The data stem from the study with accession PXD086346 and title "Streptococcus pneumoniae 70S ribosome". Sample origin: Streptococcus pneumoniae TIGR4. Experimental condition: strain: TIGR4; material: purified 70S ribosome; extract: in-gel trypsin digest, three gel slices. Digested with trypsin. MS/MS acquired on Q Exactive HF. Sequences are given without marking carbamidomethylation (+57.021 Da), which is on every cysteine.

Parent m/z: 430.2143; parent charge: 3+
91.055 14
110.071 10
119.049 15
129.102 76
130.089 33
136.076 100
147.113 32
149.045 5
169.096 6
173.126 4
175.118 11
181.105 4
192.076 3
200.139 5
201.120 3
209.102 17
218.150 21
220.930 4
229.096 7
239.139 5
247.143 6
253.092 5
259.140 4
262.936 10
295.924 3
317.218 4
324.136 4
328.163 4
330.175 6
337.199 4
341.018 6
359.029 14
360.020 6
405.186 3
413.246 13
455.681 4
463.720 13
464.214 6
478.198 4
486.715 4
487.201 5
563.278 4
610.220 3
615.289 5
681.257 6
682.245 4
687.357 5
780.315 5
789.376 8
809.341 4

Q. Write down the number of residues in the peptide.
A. 11 residues.

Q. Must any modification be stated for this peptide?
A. No modifications to list.

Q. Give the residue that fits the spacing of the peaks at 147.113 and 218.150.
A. Gap of 71.037 observed, consistent with residue mass 71.037 for alanine (A).

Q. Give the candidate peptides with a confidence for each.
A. {"YKAHDENNVAK": 0.99}

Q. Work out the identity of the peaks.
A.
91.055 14 ?
110.071 10 immonium H
119.049 15 ?
129.102 76 y1-H2O
130.089 33 ?
136.076 100 immonium Y
147.113 32 y1
149.045 5 ?
169.096 6 ?
173.126 4 ?
175.118 11 ?
181.105 4 ?
192.076 3 ?
200.139 5 y2-H2O
201.120 3 y2-NH3
209.102 17 ?
218.150 21 y2
220.930 4 ?
229.096 7 ?
239.139 5 ?
247.143 6 ?
253.092 5 ?
259.140 4 ?
262.936 10 ?
295.924 3 ?
317.218 4 y3
324.136 4 ?
328.163 4 internal NNV
330.175 6 ?
337.199 4 internal KAH
341.018 6 ?
359.029 14 ?
360.020 6 ?
405.186 3 ?
413.246 13 ?
455.681 4 ?
463.720 13 y8++
464.214 6 ?
478.198 4 b8-NH3++
486.715 4 b8++
487.201 5 ?
563.278 4 ?
610.220 3 ?
615.289 5 b5
681.257 6 ?
682.245 4 ?
687.357 5 ?
780.315 5 ?
789.376 8 y7
809.341 4 ?

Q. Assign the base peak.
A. mz=136.076; ion=immonium Y; description=the immonium ion of tyrosine

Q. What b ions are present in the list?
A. b5 and b8.

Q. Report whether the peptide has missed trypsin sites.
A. 1 missed: after K2.